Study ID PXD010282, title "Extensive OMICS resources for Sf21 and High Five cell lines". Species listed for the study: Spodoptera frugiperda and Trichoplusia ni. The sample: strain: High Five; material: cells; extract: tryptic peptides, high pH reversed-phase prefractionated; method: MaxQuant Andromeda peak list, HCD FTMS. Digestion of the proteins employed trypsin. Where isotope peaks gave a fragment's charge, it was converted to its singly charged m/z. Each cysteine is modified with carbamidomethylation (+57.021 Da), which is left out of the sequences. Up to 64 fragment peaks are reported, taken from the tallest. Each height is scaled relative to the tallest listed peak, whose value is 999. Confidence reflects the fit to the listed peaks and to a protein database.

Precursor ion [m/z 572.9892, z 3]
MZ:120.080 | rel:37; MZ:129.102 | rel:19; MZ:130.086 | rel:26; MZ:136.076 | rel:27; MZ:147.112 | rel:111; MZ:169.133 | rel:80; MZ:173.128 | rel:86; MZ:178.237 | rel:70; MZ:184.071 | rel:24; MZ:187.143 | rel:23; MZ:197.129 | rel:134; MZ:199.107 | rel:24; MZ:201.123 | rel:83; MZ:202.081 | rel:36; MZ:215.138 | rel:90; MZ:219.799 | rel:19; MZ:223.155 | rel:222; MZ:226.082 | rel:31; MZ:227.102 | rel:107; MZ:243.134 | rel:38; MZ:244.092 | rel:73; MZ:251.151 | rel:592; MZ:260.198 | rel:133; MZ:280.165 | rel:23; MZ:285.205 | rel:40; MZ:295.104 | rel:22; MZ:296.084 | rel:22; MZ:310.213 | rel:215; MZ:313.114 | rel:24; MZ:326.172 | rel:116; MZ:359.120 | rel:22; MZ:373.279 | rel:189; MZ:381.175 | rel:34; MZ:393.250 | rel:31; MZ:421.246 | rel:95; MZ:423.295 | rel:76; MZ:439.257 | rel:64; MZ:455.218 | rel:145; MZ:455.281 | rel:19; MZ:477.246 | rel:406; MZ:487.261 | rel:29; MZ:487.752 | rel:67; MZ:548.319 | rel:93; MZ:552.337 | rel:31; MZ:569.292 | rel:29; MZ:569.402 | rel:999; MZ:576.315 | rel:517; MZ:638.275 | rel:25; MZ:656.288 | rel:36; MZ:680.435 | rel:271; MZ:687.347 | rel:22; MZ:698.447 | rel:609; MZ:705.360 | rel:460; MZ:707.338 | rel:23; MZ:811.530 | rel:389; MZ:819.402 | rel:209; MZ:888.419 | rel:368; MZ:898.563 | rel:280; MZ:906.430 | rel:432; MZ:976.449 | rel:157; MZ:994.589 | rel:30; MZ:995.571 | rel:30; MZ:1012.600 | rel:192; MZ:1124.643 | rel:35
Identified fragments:
- y1+ +K, 147.112
- y2+ +L, 260.198
- y3+ +L, 373.279
- y3++, 187.143
- y5+ +PV, 569.402
- y5++, 285.205
- y6+ +E, 698.447
- y7+ +L, 811.530
- y8+ +S, 898.563
- y9+ +N, 1012.600
- b2+ +HL, 251.151
- b4+ +PE, 477.246
- b5+ +V, 576.315
- b6+ +E, 705.360
- b7+ +N, 819.402
- b8+ +S, 906.430
- y1-H2O+, 129.102
- y1-NH3+, 130.086
- y6-H2O+, 680.435
- y9-H2O+, 994.589
- y9-NH3+, 995.571
- b6-H2O+, 687.347
- b8-H2O+, 888.419
- a2+, 223.155
- a5+, 548.319
- internal-PV-CO, 169.133
- internal-SL-CO, 173.128
- internal-NS-H2O, 184.071
- internal-PV, 197.129
- internal-PE-CO, 199.107
- internal-SL, 201.123
- internal-NS, 202.081
- internal-LE-CO, 215.138
- internal-EN-H2O, 226.082
- internal-PE, 227.102
- internal-LE, 243.134
- internal-EN, 244.092
- internal-PVL, 310.213
- internal-PEV, 326.172
- internal-PVLL, 423.295
- internal-LPEV, 439.257
- internal-PEVE, 455.218
- internal-PEVENS, 656.288
Proposed sequence: HLPEVENSLEPVLLK (prob. 0.99)
PTMs: none
Theoretical neutral mass: 1715.9458 Da
Precursor mass error: -0.0 ppm
Matched intensity: 91%
Bond coverage: 11 of 14
Species: Trichoplusia ni
Precursor neutral mass: 1715.946 Da